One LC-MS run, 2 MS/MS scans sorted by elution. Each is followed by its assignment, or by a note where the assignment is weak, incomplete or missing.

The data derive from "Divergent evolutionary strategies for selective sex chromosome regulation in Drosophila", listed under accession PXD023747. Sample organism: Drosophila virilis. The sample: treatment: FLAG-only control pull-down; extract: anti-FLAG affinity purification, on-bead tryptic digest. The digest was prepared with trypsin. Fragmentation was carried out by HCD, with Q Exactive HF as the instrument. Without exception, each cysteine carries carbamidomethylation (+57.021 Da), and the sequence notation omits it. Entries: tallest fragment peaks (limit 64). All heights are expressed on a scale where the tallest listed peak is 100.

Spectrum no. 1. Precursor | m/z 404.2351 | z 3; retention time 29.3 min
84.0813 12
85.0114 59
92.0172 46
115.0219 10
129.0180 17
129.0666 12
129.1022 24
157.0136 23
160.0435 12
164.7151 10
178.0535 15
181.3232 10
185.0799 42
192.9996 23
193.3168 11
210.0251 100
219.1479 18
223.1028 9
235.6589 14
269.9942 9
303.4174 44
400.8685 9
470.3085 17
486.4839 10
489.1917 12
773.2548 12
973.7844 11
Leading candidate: QQSTKPAPVVR
Confidence: 0.45
Also possible: another sequence or form, 0.55
Interpreted peaks: 84.0813 (K-NH3 immonium), 235.6589 (y4++), 470.3085 (y4+)

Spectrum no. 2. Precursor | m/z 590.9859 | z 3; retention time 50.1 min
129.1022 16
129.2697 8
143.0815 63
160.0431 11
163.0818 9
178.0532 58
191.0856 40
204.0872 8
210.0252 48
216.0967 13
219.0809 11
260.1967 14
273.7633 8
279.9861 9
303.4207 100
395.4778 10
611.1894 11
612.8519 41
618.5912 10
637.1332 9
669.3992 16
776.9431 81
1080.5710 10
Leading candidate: SMSQIPREPEVKELK
Confidence: 0.90
Interpreted peaks: 129.1022 (y1-H2O+), 191.0856 (a2+), 219.0809 (b2+), 260.1967 (y2+), 612.8519 (y10++), 669.3992 (y11++), 776.9431 (y13++)